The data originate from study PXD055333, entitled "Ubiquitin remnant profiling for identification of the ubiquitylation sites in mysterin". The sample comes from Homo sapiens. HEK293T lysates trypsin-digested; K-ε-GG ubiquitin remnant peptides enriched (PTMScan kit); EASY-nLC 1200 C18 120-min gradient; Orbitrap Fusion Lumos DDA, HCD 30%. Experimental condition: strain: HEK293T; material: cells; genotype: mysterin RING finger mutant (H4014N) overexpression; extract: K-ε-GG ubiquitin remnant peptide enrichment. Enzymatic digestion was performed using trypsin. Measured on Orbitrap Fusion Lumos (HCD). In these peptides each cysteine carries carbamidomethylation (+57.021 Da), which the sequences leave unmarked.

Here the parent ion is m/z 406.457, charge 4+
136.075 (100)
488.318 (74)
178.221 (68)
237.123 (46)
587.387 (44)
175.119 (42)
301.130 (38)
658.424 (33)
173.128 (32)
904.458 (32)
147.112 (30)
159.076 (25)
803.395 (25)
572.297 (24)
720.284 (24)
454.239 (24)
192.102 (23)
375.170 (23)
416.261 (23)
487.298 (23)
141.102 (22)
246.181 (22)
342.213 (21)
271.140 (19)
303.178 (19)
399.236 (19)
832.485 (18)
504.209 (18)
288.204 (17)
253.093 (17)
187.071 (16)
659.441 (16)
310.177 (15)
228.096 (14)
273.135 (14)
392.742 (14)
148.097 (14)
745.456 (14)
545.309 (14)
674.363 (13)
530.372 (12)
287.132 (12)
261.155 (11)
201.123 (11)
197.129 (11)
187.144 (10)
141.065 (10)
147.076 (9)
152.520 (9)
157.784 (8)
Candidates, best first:
- KMDETDASSAVK(+114.04)VK, secure
PTMs: a diglycine remnant of ubiquitin on K12
Molecular formula: C66H115N19O26S
Neutral mass: 1621.799 Da
Labelled peaks: 147.112 y1, 246.181 y2, 375.170 b3, 488.318 y3, 504.209 b4, 587.387 y4, 658.424 y5, 720.284 b6, 745.456 y6, 832.485 y7